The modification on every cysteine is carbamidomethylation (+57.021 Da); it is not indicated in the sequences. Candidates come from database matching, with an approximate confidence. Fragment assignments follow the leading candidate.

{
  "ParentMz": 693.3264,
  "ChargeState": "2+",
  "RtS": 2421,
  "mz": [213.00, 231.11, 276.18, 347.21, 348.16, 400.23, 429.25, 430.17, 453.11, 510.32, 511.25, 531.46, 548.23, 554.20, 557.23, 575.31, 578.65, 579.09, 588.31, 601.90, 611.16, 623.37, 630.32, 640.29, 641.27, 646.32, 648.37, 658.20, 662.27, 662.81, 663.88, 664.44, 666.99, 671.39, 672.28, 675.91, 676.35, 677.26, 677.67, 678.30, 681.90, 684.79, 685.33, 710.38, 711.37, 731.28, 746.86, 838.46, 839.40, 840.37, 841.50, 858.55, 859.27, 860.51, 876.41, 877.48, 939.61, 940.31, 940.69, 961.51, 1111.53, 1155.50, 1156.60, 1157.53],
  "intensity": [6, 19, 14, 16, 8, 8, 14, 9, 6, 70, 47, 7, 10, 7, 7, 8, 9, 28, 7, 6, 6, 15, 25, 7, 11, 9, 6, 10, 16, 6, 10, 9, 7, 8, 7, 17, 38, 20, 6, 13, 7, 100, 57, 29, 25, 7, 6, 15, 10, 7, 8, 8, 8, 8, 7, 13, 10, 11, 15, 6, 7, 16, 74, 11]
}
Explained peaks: 276.18 y2; 347.21 y3; 510.32 y4; 623.37 y5; 710.38 y6; 838.46 y7; 939.61 y8; 1155.50 y10; 231.11 b2; 548.23 b5; 676.35 b6; 876.41 b8; 213.00 b2-H2O; 429.25 b4-H2O; 658.20 b6-H2O; 648.37 a6; 684.79 p-H2O++; 677.26 b6 isotope; 839.40 y7 isotope
Matches:
  TESETQSIYATR (prob. 99%)
Cleavages seen: 8 of 11
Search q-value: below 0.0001
Protein's organism: Prymnesium parvum
Precursor neutral mass: 1384.638 Da
Order not fixed by the main ion series: T1-E2, S3-E4, T11-R12

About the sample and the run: The sample comes from Prymnesium parvum. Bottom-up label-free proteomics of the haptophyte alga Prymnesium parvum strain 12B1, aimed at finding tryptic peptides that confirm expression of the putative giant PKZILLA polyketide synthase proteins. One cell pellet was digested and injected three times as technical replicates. Conditions of this sample: strain: 12B1; material: lyophilized cell pellet; extract: tryptic peptides (urea/SDS lysate). Proteins were proteolysed with trypsin. MS/MS on Orbitrap Fusion, fragmentation by CID. Low-resolution MS/MS; allow 0.5 m/z on fragment masses.